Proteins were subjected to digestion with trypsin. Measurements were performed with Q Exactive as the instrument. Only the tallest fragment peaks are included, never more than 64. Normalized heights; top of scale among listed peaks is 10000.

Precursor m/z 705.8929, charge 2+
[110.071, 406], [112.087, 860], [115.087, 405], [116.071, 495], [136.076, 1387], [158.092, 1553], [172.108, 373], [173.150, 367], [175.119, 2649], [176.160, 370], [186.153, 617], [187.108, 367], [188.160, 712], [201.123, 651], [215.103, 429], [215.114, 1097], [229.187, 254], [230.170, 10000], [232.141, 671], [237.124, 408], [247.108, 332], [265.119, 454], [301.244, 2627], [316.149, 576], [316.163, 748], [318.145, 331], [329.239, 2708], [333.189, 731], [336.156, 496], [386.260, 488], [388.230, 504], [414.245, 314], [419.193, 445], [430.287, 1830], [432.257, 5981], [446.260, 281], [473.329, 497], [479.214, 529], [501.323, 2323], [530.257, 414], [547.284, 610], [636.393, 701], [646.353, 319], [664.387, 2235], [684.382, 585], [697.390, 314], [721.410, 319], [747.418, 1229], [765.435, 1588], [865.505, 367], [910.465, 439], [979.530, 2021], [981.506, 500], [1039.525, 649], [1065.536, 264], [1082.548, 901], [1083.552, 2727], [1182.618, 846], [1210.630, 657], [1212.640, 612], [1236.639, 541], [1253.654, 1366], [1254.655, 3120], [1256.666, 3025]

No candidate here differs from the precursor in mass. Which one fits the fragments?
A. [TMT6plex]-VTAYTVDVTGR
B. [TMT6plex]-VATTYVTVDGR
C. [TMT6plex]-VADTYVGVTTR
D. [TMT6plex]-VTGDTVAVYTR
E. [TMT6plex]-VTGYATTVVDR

Answer: A
Ion types: b and y; matched: 15 for A, 9 for B, 3 for C, 5 for D and 6 for E.

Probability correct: 99%
Assigned peaks: imm R-NH3 (112.087); imm Y (136.076); y1-NH3+ (158.092); y1+ (175.119); internal VD-CO (187.108); internal TV (201.123); internal VD (215.103); y2-NH3+ (215.114); tag ion (230.170); y2+ (232.141); internal YT-CO (237.124); internal YT-H2O (247.108); internal YT (265.119); a1+ (301.244); internal TVD (316.149); y3-NH3+ (316.163); internal TAY-H2O (318.145); b1+ (329.239); y3+ (333.189); internal TAY (336.156); y4-H2O+ (414.245); b2+ (430.287); y4+ (432.257); a3+ (473.329); internal YTVD (479.214); b3+ (501.323); y5-NH3+ (530.257); y5+ (547.284); a4+ (636.393); y6+ (646.353); b4+ (664.387); b5-H2O+ (747.418); b5+ (765.435); y8+ (910.465); b7+ (979.530); y9+ (981.506); y10+ (1082.548)